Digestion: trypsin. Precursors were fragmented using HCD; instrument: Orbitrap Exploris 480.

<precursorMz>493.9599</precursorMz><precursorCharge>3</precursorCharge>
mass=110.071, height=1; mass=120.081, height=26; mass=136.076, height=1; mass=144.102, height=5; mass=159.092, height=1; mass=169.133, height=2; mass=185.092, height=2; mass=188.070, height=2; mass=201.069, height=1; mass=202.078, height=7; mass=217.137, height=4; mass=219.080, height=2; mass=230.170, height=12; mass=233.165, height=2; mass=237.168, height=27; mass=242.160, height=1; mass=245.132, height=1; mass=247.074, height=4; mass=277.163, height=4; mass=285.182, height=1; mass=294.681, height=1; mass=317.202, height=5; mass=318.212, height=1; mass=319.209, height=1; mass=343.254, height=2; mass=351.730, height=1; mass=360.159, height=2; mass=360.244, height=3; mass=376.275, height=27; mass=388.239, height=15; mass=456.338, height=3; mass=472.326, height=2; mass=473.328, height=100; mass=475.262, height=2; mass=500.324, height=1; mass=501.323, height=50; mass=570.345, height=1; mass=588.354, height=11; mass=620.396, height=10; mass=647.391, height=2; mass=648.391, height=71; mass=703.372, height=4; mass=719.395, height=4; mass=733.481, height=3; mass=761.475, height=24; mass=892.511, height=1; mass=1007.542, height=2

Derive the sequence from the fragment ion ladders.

Precursor at m/z 493.9599 and 3+, hence neutral mass 1478.858 Da.

For the y series, read from the C-terminus and start from water plus a proton (19.018):
y1 376.275: +357.257 = K(+229.16)
y2 473.328: +97.053 = P
y3 588.354: +115.026 = D
y4 719.395: +131.041 = M
Beyond the last y ion, up to the whole peptide (MH+): 760.47 = residues left unassigned

We read the b series from the N-terminus, starting from a proton (1.007):
b1 317.202: +316.195 = S with the terminal +229.16
b2 388.239: +71.037 = A
b3 501.323: +113.084 = L/I
b4 648.391: +147.068 = F
b5 761.475: +113.084 = L/I
b6 892.511: +131.036 = M
b7 1007.542: +115.031 = D
Gap between the last b ion and the whole peptide (MH+, less water): 454.31 = possibly K(+229.16) + P (order not shown)

It matches [+229.1629]-SALFLMDPK[+229.1629], which is 1478.857 Da by calculation. The steps do not tell L from I, so the letters chosen there are not shown by the ladders.

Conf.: confident
Labelled peaks: 120.081 (imm(F)); 217.137 (internal LM-28); 219.080 (internal MD-28); 230.170 (cleaved tag); 237.168 (y2^2); 245.132 (internal LM); 247.074 (internal MD); 294.681 (y3^2); 317.202 (b1); 360.159 (internal LMD); 360.244 (a2); 376.275 (y1); 388.239 (b2); 473.328 (y2); 501.323 (b3); 570.345 (y3-18); 588.354 (y3); 620.396 (a4); 648.391 (b4); 719.395 (y4); 733.481 (a5); 761.475 (b5); 892.511 (b6); 1007.542 (b7)